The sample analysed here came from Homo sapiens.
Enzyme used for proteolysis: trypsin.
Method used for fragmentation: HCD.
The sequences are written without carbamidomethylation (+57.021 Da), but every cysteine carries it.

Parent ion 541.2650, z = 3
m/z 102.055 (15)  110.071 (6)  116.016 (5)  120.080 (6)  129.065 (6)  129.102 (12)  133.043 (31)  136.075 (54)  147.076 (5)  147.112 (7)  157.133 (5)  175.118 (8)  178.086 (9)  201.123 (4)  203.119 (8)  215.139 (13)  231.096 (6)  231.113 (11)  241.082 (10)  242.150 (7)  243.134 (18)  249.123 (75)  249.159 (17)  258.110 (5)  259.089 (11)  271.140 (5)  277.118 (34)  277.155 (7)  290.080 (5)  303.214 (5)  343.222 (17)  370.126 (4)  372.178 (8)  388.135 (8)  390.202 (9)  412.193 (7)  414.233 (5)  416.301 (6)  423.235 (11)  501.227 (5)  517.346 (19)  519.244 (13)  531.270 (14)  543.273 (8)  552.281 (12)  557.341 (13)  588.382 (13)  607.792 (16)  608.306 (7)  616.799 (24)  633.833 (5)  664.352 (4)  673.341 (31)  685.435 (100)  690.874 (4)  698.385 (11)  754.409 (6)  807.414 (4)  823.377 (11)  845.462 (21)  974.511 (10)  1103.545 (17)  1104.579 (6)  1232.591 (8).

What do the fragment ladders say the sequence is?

A precursor at m/z 541.2650 with charge 3+ means a neutral mass of 1620.773 Da.

The y ions, taken from the C-terminus, build up from water plus a proton (19.018):
y1 147.112: +128.094 = K
y2 303.214: +156.102 = R
y3 416.301: +113.087 = L/I
y4 517.346: +101.045 = T
y5 588.382: +71.036 = A
y6 685.435: +97.053 = P
y7 845.462: +160.027 = C(+57.02)
y8 974.511: +129.049 = E
y9 1103.545: +129.034 = E
y10 1232.591: +129.046 = E
End of the y ladder to MH+: 389.19 = residues not identified by this step

b ladder (N-terminus first), start = proton (1.007):
b2 277.118: +276.111 = a gap consistent with E + F
b3 390.202: +113.084 = L/I
b4 519.244: +129.042 = E

The steps fix <276.111>LEEECPATLRK, where a mass stands for residues that they leave open. I and L are not distinguished.

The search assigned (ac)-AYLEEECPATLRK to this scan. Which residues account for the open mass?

(ac)-AY accounts for the 276.111 gap (calc. 276.111).
Its calculated mass is 1620.782 Da, and the precursor gives 1620.773.

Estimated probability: 99%
Annotation: 102.055 imm E | 129.102 y_1-H2O+ | 133.043 imm C(cam) | 136.075 imm Y | 147.112 y_1+ | 215.139 int(TL) | 243.134 int(LE) | 249.123 a_2+ | 249.159 int(YL-CO) | 277.118 b_2+ | 277.155 int(YL) | 290.080 int(EC) | 303.214 y_2+ | 343.222 y_6++ | 370.126 int(EEE-H2O) | 372.178 int(LEE) | 388.135 int(EEE) | 390.202 b_3+ | 414.233 y_7-H2O++ | 416.301 y_3+ | 423.235 y_7++ | 501.227 b_4-H2O+ | 517.346 y_4+ | 519.244 b_4+ | 543.273 y_9-H2O++ | 552.281 y_9++ | 588.382 y_5+ | 607.792 y_10-H2O++ | 616.799 y_10++ | 673.341 y_11++ | 685.435 y_6+ | 845.462 y_7+ | 974.511 y_8+ | 1103.545 y_9+ | 1232.591 y_10+